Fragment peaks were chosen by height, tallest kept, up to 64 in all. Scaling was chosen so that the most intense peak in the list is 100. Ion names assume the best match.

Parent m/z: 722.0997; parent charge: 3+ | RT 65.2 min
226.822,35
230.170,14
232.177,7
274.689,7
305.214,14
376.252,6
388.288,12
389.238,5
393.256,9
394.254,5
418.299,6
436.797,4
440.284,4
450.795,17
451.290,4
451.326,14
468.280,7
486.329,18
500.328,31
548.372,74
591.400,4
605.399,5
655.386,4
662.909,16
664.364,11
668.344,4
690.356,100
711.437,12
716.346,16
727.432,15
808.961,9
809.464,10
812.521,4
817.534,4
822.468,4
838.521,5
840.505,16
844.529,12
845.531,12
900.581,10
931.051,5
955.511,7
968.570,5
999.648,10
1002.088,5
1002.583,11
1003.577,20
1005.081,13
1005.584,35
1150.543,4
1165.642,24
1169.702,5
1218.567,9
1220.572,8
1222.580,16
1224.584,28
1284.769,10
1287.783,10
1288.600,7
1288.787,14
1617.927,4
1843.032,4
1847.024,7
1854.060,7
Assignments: y1 (451.326); y2 (548.372); y2^2 (274.689); y3 (711.437); y5 (955.511); y7 (1165.642); b1 (468.280); b2 (900.581); b2^2 (450.795); b3 (999.648); b3^2 (500.328); b5^2 (605.399); b6^2 (662.909); b7^2 (727.432); b8^2 (808.961); y4-H2O (822.468); y9-NH3^2 (840.505); a1 (440.284); cleaved tag (305.214); b8^2+i (809.464)
Match: (+304.21)-YK(+304.21)VPLDEYPK(+304.21)
Estimated confidence: 0.99
Lower-ranked matches: -
Mass error: +0.5 ppm; Matched intensity: 37%; Backbone bonds with an ion: 8 of 9; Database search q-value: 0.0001; Precursor neutral mass: 2163.277 Da

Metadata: Enzyme used for proteolysis: trypsin. Acquisition instrument: Orbitrap Fusion Lumos.